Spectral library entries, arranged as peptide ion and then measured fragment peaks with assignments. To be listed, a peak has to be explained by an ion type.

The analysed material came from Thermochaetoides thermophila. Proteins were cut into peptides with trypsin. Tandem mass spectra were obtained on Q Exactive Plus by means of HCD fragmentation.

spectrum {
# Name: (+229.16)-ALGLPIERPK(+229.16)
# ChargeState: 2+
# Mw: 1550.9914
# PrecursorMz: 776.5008
{"mz": 230.170, "int": 60} (intact tag)
{"mz": 273.212, "int": 15} (a1)
{"mz": 301.206, "int": 39} (b1)
{"mz": 376.274, "int": 15} (y1)
{"mz": 386.295, "int": 7} (a2)
{"mz": 414.290, "int": 27} (b2)
{"mz": 471.312, "int": 43} (b3)
{"mz": 473.327, "int": 23} (y2)
{"mz": 484.806, "int": 7} (y6²⁺)
{"mz": 540.341, "int": 11} (b8²⁺)
{"mz": 556.401, "int": 21} (a4)
{"mz": 584.395, "int": 66} (b4)
{"mz": 626.403, "int": 7} (y9²⁺)
{"mz": 629.428, "int": 23} (y3)
{"mz": 767.492, "int": 11} (prec-H2O²⁺)
{"mz": 767.989, "int": 97} (prec-NH3²⁺)
{"mz": 923.577, "int": 13} (b7)
{"mz": 951.581, "int": 17} (y6-NH3)
{"mz": 968.607, "int": 100} (y6)
{"mz": 1081.691, "int": 12} (y7)
{"mz": 1138.713, "int": 46} (y8)
{"mz": 1251.796, "int": 35} (y9)
}
ID confidence: confident

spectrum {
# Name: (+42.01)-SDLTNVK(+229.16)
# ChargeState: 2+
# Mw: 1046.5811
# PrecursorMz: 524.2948
{"mz": 215.138, "int": 5} (internal LT)
{"mz": 216.097, "int": 6} (internal TN)
{"mz": 227.066, "int": 25} (b2-H2O)
{"mz": 230.170, "int": 23} (intact tag)
{"mz": 245.076, "int": 6} (b2)
{"mz": 330.165, "int": 17} (a3)
{"mz": 358.160, "int": 16} (b3)
{"mz": 376.275, "int": 100} (y1)
{"mz": 441.197, "int": 20} (b4-H2O)
{"mz": 459.207, "int": 14} (b4)
{"mz": 475.343, "int": 46} (y2)
{"mz": 572.359, "int": 12} (y3-NH3)
{"mz": 589.386, "int": 72} (y3)
{"mz": 673.408, "int": 15} (y4-NH3)
{"mz": 690.433, "int": 68} (y4)
}
ID confidence: confident

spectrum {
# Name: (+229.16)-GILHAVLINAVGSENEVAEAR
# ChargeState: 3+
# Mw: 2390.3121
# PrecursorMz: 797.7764
{"mz": 110.071, "int": 11} (imm. H)
{"mz": 175.119, "int": 5} (y1)
{"mz": 230.170, "int": 6} (intact tag)
{"mz": 246.155, "int": 9} (y2)
{"mz": 325.712, "int": 58} (b4²⁺)
{"mz": 361.230, "int": 100} (b5²⁺)
{"mz": 410.765, "int": 94} (b6²⁺)
{"mz": 446.235, "int": 5} (y4)
{"mz": 467.307, "int": 61} (b7²⁺)
{"mz": 513.359, "int": 21} (b3)
{"mz": 523.849, "int": 11} (b8²⁺)
{"mz": 545.302, "int": 7} (y5)
{"mz": 580.870, "int": 26} (b9²⁺)
{"mz": 616.389, "int": 28} (b10²⁺)
{"mz": 650.418, "int": 11} (b4)
{"mz": 721.454, "int": 14} (b5)
{"mz": 788.387, "int": 11} (y7)
{"mz": 820.523, "int": 16} (b6)
{"mz": 917.429, "int": 6} (y8)
{"mz": 933.607, "int": 10} (b7)
{"mz": 1004.462, "int": 14} (y9)
{"mz": 1061.484, "int": 73} (y10)
{"mz": 1160.553, "int": 30} (y11)
{"mz": 1231.590, "int": 15} (y12)
{"mz": 1328.612, "int": 4} (y13-NH3)
{"mz": 1345.632, "int": 28} (y13)
{"mz": 1458.717, "int": 8} (y14)
}
ID confidence: confident

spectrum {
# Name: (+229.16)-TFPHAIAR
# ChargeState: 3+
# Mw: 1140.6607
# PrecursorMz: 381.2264
{"mz": 110.071, "int": 16} (imm. H)
{"mz": 120.080, "int": 12} (imm. F)
{"mz": 157.133, "int": 6} (internal AI-CO)
{"mz": 158.092, "int": 6} (y1-NH3)
{"mz": 175.119, "int": 18} (y1)
{"mz": 185.128, "int": 6} (internal AI)
{"mz": 207.124, "int": 2} (internal PH-CO)
{"mz": 209.103, "int": 5} (internal HA)
{"mz": 229.129, "int": 12} (y2-NH3)
{"mz": 230.170, "int": 8} (intact tag)
{"mz": 235.118, "int": 3} (internal PH)
{"mz": 246.155, "int": 6} (y2)
{"mz": 284.171, "int": 6} (y5²⁺)
{"mz": 303.222, "int": 5} (a1)
{"mz": 322.186, "int": 2} (internal HAI)
{"mz": 331.217, "int": 34} (b1)
{"mz": 332.697, "int": 2} (y6²⁺)
{"mz": 342.213, "int": 2} (y3-NH3)
{"mz": 356.702, "int": 6} (b4²⁺)
{"mz": 359.239, "int": 14} (y3)
{"mz": 413.249, "int": 2} (y4-NH3)
{"mz": 430.276, "int": 48} (y4)
{"mz": 450.290, "int": 17} (a2)
{"mz": 460.275, "int": 6} (b2-H2O)
{"mz": 478.285, "int": 100} (b2)
{"mz": 567.335, "int": 18} (y5)
{"mz": 575.337, "int": 4} (b3)
{"mz": 664.388, "int": 6} (y6)
}
ID confidence: confident

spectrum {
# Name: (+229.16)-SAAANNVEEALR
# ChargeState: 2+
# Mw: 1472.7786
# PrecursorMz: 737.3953
{"mz": 175.118, "int": 41} (y1)
{"mz": 230.169, "int": 100} (intact tag)
{"mz": 317.201, "int": 23} (b1)
{"mz": 359.239, "int": 23} (y3)
{"mz": 388.238, "int": 20} (b2)
{"mz": 459.275, "int": 24} (b3)
{"mz": 488.282, "int": 24} (y4)
{"mz": 530.312, "int": 16} (b4)
{"mz": 644.355, "int": 20} (b5)
{"mz": 728.878, "int": 43} (prec-NH3²⁺)
{"mz": 758.397, "int": 43} (b6)
{"mz": 857.465, "int": 29} (b7)
{"mz": 986.507, "int": 26} (b8)
{"mz": 1015.514, "int": 22} (y9)
{"mz": 1086.550, "int": 29} (y10)
{"mz": 1157.589, "int": 32} (y11)
{"mz": 1186.588, "int": 24} (b10)
}
ID confidence: confident

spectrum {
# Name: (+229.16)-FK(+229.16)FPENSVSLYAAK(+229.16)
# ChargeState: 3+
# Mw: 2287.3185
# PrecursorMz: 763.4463
{"mz": 136.075, "int": 12} (imm. Y)
{"mz": 230.170, "int": 36} (intact tag)
{"mz": 376.275, "int": 43} (y1)
{"mz": 441.285, "int": 18} (b3²⁺)
{"mz": 447.311, "int": 56} (y2)
{"mz": 518.348, "int": 80} (y3)
{"mz": 554.331, "int": 28} (b5²⁺)
{"mz": 611.354, "int": 42} (b6²⁺)
{"mz": 654.870, "int": 85} (b7²⁺)
{"mz": 664.389, "int": 13} (y4-NH3)
{"mz": 681.412, "int": 94} (y4)
{"mz": 695.400, "int": 14} (b8-H2O²⁺)
{"mz": 695.899, "int": 20} (b8-H2O²⁺ isotope)
{"mz": 704.406, "int": 46} (b8²⁺)
{"mz": 738.913, "int": 44} (b9-H2O²⁺)
{"mz": 739.416, "int": 47} (b9-H2O²⁺ isotope)
{"mz": 747.921, "int": 95} (b9²⁺)
{"mz": 794.496, "int": 28} (y5)
{"mz": 795.460, "int": 26} (b10-H2O²⁺)
{"mz": 795.957, "int": 33} (b10-H2O²⁺ isotope)
{"mz": 804.459, "int": 30} (b10²⁺)
{"mz": 881.527, "int": 100} (y6)
{"mz": 885.996, "int": 23} (b11²⁺)
{"mz": 921.510, "int": 17} (b12²⁺)
{"mz": 980.594, "int": 12} (y7)
{"mz": 1181.670, "int": 12} (y9)
{"mz": 1407.770, "int": 17} (y11)
}
ID confidence: confident